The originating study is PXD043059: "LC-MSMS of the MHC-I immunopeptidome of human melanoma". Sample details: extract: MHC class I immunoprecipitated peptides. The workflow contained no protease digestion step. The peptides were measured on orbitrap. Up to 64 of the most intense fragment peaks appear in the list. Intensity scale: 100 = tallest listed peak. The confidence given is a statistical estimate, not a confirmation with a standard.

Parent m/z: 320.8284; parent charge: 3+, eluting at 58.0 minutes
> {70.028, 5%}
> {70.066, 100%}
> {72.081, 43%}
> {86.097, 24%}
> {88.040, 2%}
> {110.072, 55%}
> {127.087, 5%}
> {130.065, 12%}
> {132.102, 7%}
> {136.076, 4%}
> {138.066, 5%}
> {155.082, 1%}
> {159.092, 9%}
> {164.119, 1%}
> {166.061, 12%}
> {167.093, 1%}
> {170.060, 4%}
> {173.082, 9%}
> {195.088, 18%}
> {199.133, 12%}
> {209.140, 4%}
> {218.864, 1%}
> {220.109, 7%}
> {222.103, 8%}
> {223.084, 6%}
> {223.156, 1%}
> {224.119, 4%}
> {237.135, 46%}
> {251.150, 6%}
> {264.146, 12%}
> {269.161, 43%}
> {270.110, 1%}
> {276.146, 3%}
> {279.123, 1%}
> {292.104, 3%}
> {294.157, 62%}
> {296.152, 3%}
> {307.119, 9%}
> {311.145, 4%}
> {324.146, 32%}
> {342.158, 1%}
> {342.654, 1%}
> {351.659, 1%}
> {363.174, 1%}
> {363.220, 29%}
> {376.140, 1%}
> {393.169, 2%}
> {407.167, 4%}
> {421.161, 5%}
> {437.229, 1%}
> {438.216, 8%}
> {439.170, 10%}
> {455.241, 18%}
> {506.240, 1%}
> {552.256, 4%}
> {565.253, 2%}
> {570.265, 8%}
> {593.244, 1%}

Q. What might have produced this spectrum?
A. VHGPDWHL, 99%

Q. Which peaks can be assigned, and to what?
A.
- 70.066: immonium P
- 294.157: b3
- 110.072: immonium H
- 237.135: b2
- 269.161: y2
- 72.081: immonium V
- 324.146: int WH
- 86.097: immonium L/I
- 455.241: y3
- 195.088: int HG
- 439.170: int DWH
- 159.092: immonium W
- 570.265: y4
- 132.102: y1
- 251.150: y2-H2O
- 127.087: int GP-CO
- 209.140: a2
- 552.256: y4-H2O
- 407.167: int HGPD
- 276.146: b3-H2O
- 296.152: int WH-CO
- 88.040: immonium D
- 437.229: y3-H2O
- 506.240: b5
- 167.093: int HG-CO
- 155.082: int GP
- 270.110: int GPD